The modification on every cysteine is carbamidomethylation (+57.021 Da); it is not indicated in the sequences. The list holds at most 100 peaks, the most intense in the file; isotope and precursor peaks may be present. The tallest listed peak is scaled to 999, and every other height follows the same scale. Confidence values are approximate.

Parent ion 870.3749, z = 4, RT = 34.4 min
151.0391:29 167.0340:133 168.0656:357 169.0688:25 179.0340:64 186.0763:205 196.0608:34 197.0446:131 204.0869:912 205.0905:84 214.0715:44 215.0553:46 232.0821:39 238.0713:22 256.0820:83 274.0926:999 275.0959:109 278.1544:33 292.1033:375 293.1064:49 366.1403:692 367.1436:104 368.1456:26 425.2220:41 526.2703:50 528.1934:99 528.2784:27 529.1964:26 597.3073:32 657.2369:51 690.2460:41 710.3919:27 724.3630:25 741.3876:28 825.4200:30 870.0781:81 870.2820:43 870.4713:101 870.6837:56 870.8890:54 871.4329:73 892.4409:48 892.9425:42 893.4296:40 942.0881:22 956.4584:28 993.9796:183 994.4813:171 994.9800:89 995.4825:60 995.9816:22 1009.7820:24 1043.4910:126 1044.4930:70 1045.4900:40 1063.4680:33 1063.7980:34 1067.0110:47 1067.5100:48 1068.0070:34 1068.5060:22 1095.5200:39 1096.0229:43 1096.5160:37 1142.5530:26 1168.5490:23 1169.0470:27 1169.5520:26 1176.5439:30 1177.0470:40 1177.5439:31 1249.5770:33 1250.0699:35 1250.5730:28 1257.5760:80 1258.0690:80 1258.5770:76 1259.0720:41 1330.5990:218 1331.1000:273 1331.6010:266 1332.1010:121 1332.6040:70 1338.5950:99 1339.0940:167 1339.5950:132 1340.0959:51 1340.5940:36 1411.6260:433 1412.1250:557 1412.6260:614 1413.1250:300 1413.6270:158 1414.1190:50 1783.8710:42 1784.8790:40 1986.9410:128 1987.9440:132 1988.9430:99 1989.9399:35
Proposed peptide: ALSQQN[Glycan:HexNAc3Hex4Fuc1NeuAc1]VSMDLATFMK
ID confidence: 0.90
Runners-up: n/a
Calculated monoisotopic mass: 3477.4672 Da; Precursor error: +1.0 ppm; Share of listed intensity explained: 61%; Backbone bonds with an ion: 10 of 15; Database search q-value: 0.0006; From protein: Mesothelin (MSLN, Q13421); Order not shown by the fragments: A1-Q5, M15-K16
Peak labels: HexNAc-2H2O oxonium at 168.0656; HexNAc-2H2O oxonium+i at 169.0688; HexNAc-H2O oxonium at 186.0763; HexNAc oxonium at 204.0869; HexNAc oxonium+i at 205.0905; NeuAc-H2O oxonium at 274.0926; NeuAc-H2O oxonium+i at 275.0959; y2 at 278.1544; NeuAc oxonium at 292.1033; NeuAc oxonium+i at 293.1064; HexHexNAc oxonium at 366.1403; HexHexNAc oxonium+i at 367.1436; HexHexNAc oxonium+2i at 368.1456; y3 at 425.2220; y4 at 526.2703; Hex2HexNAc oxonium at 528.1934; b5 at 528.2784; Hex2HexNAc oxonium+i at 529.1964; y5 at 597.3073; HexHexNAcNeuAc oxonium at 657.2369; y6 at 710.3919; b7-17 at 724.3630; b7 at 741.3876; y7 at 825.4200; Y0^2 at 892.4409; Y0^2+i at 892.9425; y8 at 956.4584; Y1^2 at 993.9796; Y1^2+i at 994.4813; Y1^2+2i at 994.9800; Y1^2+3i at 995.4825; y9 at 1043.4910; y9+i at 1044.4930; y9+2i at 1045.4900; Y1+Fuc^2 at 1067.0110; Y1+Fuc^2+i at 1067.5100; Y1+Fuc^2+2i at 1068.0070; Y1+Fuc^2+3i at 1068.5060; Y2^2 at 1095.5200; Y2^2+i at 1096.0229; Y2^2+2i at 1096.5160; y10 at 1142.5530; Y2+Fuc^2 at 1168.5490; Y2+Fuc^2+i at 1169.0470; Y2+Fuc^2+2i at 1169.5520; Y3^2 at 1176.5439; Y3^2+i at 1177.0470; Y3^2+2i at 1177.5439; Y4^2 at 1257.5760; Y4^2+i at 1258.0690; Y4^2+2i at 1258.5770; Y4^2+3i at 1259.0720; Y5^2 at 1338.5950; Y5^2+i at 1339.0940; Y5^2+2i at 1339.5950; Y5^2+3i at 1340.0959; Y0 at 1783.8710; Y0+i at 1784.8790; Y1 at 1986.9410; Y1+i at 1987.9440; Y1+2i at 1988.9430; Y1+3i at 1989.9399

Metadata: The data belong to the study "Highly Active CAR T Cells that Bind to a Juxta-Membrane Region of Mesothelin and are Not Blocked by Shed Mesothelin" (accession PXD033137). Derived from Homo sapiens. Recorded for this sample: extract: anti-MSLN affinity-purified shed MSLN, trypsin digest; fraction: fraction 5. The digestion used trypsin. Spectra were acquired on Orbitrap Fusion.